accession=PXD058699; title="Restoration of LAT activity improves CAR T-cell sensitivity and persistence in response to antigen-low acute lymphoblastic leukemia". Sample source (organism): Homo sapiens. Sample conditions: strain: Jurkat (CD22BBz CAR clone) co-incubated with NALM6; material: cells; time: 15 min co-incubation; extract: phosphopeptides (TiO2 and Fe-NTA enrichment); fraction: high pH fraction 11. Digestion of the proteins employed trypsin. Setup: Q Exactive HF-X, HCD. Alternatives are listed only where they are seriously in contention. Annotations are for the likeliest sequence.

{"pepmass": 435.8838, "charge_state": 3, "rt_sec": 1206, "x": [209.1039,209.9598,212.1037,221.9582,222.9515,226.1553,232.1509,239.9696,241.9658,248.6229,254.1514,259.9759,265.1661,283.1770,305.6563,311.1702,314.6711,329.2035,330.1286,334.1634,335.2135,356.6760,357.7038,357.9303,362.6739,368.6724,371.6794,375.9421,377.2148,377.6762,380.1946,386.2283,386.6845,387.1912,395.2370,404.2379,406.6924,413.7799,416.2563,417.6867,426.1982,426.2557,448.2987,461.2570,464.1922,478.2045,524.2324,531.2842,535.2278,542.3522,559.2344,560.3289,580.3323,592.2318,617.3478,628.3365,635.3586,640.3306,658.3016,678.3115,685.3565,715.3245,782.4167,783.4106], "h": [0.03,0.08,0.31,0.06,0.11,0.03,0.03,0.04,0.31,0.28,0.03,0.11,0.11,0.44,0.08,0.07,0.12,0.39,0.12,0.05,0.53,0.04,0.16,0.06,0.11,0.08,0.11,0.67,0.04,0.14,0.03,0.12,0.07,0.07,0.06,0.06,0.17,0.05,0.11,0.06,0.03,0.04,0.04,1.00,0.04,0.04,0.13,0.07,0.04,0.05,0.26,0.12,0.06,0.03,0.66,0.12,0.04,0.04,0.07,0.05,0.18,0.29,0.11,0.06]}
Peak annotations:
ion	m/z
y4	416.26
y5 +D	531.28
y6 +P	628.34
y6++	314.67
y7 +G	685.36
y8 +P	782.42
b2 +R[Label:13C(6)]S[Phospho]	330.13
b4 +PP	524.23
b6 +PG	678.31
b2-H3PO4	232.15
b3-H3PO4	329.20
b4-H3PO4	426.26
b6-H3PO4	580.33
Candidates:
1) R[Label:13C(6)]S[Phospho]PPPGPDGHAK[Label:2H(4)] - very high
Mods: a heavy SILAC label on R1, phosphorylation on S2 and a SILAC label on K12
Theoretical neutral mass: 1304.6272 Da
Precursor mass error: +1.8 ppm
Cleavages seen: 6 of 11
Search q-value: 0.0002
Protein: tRNA (guanine-N(7)-)-methyltransferase non-catalytic subunit WDR4 (WDR4, P57081)
Observed mass: 1304.630 Da
Order not shown by the fragments: R1-S2, G9-K12